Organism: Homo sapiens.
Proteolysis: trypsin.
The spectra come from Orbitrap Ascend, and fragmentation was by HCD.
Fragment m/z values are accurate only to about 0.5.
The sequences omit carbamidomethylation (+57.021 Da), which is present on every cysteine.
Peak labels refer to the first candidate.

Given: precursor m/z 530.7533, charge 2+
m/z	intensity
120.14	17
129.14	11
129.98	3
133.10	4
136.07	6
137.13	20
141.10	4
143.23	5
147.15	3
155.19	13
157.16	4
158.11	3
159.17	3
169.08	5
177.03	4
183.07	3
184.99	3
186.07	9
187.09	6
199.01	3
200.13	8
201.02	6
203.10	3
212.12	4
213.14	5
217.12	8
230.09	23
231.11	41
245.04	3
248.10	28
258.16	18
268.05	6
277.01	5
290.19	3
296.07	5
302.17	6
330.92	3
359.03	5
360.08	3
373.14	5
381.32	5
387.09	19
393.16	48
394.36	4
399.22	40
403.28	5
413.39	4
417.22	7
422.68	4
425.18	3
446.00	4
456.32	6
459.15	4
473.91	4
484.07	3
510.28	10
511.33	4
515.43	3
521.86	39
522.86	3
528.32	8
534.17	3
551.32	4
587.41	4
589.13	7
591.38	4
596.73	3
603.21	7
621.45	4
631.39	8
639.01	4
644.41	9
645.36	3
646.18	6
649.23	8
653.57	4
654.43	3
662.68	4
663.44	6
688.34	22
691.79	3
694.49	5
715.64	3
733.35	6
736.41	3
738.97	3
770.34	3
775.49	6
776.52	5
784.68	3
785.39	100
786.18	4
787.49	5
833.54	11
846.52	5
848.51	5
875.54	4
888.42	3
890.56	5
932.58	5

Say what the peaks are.
155.19 y1 +K(+8.01); 302.17 y2 +F; 399.22 y3 +P; 528.32 y4 +E; 688.34 y5 +C; 785.39 y6 +P; 393.16 y6++; 373.14 b3 +QFP; 137.13 y1-H2O; 510.28 y4-H2O; 258.16 b2-H2O; 644.41 b5-H2O; 888.42 b7-H2O; 248.10 a2; 521.86 p-H2O++; 120.14 Imm-F; 645.36 b5-H2O 13C

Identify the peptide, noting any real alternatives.
QFPCEPFK(+8.01) (99%)

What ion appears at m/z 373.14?
The peak at m/z 373.14 comes from b3, that is, the first 3 residues (QFP), charge 1+.

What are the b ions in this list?
b3.